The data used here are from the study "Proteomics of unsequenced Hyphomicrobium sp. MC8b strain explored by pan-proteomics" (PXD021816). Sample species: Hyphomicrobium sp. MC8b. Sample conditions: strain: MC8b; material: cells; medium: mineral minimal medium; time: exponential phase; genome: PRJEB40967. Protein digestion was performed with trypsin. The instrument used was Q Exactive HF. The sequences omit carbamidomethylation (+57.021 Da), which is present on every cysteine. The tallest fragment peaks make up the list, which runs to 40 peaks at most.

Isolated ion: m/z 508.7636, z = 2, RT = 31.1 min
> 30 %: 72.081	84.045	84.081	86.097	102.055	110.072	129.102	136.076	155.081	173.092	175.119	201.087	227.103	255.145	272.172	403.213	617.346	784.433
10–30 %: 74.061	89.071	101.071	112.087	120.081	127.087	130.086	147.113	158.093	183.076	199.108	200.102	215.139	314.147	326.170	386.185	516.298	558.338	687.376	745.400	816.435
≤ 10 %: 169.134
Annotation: 175.119 is y1 +R, 272.172 is y2 +P, 403.213 is y3 +M, 516.298 is y4 +L, 617.346 is y5 +T, 745.400 is y6 +Q, 816.435 is y7 +A, 201.087 is b2 +AE, 158.093 is y1-NH3, 255.145 is y2-NH3, 386.185 is y3-NH3, 183.076 is b2-H2O, 173.092 is a2, 200.102 is internal-AQ, 215.139 is internal-TL, 74.061 is T immonium, 84.045 is E-H2O immonium, 86.097 is L/I immonium, 101.071 is Q immonium, 102.055 is E immonium, 112.087 is R-NH3 immonium
Proposed peptides: {"AEAQTLMPR": "confident"}
Mods: none
Monoisotopic mass: 1015.5121 Da
Cleavages seen: 7 of 8
Protein: Ribokinase (SAMN04488557_1681, A0A1I7NDA8)
Residues: 206-214
Order not fixed by the main ion series: A1-E2